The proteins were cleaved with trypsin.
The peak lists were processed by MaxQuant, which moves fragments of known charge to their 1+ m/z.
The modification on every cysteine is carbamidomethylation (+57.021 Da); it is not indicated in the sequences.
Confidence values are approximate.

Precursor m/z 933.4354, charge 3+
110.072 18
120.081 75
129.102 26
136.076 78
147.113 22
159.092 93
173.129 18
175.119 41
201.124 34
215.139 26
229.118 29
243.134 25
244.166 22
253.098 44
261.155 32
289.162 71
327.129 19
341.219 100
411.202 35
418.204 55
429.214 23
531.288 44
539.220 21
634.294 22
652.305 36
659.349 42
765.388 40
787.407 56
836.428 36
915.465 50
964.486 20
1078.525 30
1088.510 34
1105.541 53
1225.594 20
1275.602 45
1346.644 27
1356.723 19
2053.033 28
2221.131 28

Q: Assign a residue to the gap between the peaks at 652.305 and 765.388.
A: Delta = 113.083; match: leucine or isoleucine (L/I) (residue mass 113.084).

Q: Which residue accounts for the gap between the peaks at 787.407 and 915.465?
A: The peaks are 128.058 apart, matching glutamine (Q) with residue mass 128.059.

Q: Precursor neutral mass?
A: That works out to 2797.284 Da: (m/z − 1.00728) × 3.

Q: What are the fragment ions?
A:
- immonium H, 110.072
- immonium F, 120.081
- immonium Y, 136.076
- immonium W, 159.092
- y1, 175.119
- int. TL, 215.139
- int. LE, 243.134
- y2, 289.162
- y3, 418.204
- y4, 531.288
- b5, 539.220
- b6-H2O, 634.294
- b6, 652.305
- y5, 659.349
- b7, 765.388
- y6, 787.407
- b8, 836.428
- y7, 915.465
- b9, 964.486
- b11, 1078.525
- y8-NH3, 1088.510
- y8, 1105.541
- b12, 1225.594
- y10-CH4SO, 1275.602
- y11-CH4SO, 1346.644

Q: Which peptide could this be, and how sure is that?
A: GNHETLLAQGGFYASM[Oxidation]W[Trp->Kynurenin]QQQLENR (confidence 90%)

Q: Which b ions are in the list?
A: b5, b6, b7, b8, b9, b11 and b12.

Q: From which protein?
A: ATP-binding cassette sub-family B member 6 (SFRICE_007807, A0A2H1VR01, Spodoptera frugiperda), residues 789 to 812 (not unique: other genes encoding it, 1).

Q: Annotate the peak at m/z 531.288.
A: Assignment for m/z 531.288: y4, i.e. the last 4 residues (LENR), charge 1+.